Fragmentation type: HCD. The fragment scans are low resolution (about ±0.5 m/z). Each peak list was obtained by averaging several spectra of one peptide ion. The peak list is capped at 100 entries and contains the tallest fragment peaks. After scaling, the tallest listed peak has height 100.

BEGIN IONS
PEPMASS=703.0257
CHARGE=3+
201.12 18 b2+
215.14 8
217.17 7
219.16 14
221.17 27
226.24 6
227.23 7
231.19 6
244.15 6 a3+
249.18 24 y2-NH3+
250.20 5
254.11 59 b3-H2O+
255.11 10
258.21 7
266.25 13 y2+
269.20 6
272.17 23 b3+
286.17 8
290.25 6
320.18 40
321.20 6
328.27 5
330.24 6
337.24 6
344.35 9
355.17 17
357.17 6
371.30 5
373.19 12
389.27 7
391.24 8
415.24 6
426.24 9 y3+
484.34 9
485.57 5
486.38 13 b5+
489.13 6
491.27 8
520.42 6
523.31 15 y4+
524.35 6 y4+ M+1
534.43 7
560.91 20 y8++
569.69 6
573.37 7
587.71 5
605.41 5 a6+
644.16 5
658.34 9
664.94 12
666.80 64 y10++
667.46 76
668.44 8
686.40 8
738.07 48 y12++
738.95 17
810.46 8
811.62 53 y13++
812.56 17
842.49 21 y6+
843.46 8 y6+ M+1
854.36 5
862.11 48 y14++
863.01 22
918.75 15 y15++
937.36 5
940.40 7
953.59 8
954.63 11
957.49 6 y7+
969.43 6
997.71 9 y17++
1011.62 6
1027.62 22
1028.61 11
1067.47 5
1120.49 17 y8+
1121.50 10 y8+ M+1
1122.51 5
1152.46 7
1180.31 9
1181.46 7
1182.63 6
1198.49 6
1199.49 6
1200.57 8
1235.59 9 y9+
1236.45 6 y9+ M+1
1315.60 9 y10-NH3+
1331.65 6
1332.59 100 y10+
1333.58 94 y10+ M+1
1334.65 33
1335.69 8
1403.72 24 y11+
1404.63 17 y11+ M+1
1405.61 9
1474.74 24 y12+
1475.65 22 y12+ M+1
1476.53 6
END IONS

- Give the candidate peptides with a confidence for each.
  LSALTFAAPDYDRYPC(cam)L(+6)K - high, 99%